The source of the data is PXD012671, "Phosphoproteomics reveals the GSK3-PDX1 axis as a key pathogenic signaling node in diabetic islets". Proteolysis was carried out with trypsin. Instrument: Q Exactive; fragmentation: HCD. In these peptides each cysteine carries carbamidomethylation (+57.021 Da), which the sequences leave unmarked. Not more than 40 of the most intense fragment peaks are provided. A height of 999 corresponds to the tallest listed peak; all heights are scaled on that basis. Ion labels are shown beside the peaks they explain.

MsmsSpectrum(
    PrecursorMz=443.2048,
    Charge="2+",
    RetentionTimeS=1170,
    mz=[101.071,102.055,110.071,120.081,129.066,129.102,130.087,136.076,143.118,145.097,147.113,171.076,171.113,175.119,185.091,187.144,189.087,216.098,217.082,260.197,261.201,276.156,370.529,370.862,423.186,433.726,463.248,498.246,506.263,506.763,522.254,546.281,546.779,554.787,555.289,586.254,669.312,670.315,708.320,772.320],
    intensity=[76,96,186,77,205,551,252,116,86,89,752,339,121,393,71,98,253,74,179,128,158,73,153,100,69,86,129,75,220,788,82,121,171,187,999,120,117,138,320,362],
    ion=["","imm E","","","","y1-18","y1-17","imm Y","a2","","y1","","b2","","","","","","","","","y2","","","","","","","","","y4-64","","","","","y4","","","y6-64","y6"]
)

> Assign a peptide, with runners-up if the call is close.
LGEYM(+15.99)EK
Probability correct: 0.99

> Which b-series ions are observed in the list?
b2.